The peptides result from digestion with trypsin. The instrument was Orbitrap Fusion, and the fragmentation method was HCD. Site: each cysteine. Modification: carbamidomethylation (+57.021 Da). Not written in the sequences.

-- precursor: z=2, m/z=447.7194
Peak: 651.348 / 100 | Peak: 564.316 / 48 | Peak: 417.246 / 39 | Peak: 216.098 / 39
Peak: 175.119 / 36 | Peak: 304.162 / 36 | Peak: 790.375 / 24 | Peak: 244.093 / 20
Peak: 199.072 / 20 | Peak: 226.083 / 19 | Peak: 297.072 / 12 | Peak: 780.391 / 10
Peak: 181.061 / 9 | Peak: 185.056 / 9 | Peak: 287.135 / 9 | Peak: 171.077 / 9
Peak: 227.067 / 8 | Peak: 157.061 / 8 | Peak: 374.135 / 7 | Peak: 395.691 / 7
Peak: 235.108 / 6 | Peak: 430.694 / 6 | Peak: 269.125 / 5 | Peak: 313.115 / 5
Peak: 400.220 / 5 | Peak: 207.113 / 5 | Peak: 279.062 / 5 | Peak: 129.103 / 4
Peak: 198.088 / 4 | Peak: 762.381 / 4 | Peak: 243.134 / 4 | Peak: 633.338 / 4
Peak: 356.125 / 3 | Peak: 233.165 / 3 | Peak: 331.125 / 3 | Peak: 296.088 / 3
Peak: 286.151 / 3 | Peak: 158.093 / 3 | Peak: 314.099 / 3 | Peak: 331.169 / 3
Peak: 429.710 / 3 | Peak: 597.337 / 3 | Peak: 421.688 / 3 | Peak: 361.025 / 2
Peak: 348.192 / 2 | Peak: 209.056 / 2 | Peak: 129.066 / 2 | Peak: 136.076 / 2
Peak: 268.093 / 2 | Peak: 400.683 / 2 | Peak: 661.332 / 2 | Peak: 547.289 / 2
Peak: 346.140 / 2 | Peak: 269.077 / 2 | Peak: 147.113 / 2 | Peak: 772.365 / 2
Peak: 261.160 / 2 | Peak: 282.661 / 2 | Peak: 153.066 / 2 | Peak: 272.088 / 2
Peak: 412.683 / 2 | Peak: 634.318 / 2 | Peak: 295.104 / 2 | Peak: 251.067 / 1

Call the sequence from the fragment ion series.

Neutral precursor mass: 893.424 Da, from m/z 447.7194 at charge 2+.

Series: y; read from: C-terminus; start: water plus a proton (19.018):
y1 175.119: +156.101 = R
y2 304.162: +129.043 = E
y3 417.246: +113.084 = L/I
y4 564.316: +147.070 = F
y5 651.348: +87.032 = S
y6 780.391: +129.043 = E
MH+ minus the last y ion: 114.04 = N

b ladder (N-terminus first), start = proton (1.007):
b2 244.093: +243.086 = tentatively D + Q, or E + N, or G + W, order unknown
b3 331.125: +87.032 = S

NESFIER, calculated mass 893.424 Da, is the peptide that was matched. These steps cannot tell L from I.

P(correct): 0.99
Identified fragments:
158.093 y1-NH3
175.119 y1
207.113 internal SF-CO
216.098 a2
226.083 b2-H2O
227.067 b2-NH3
233.165 internal FI-CO
235.108 internal SF
243.134 internal IE
244.093 b2
261.160 internal FI
282.661 y4++
286.151 y2-H2O
287.135 y2-NH3
304.162 y2
313.115 b3-H2O
314.099 b3-NH3
331.125 b3
348.192 internal SFI
400.220 y3-NH3
417.246 y3
547.289 y4-NH3
564.316 y4
633.338 y5-H2O
634.318 y5-NH3
651.348 y5
762.381 y6-H2O
780.391 y6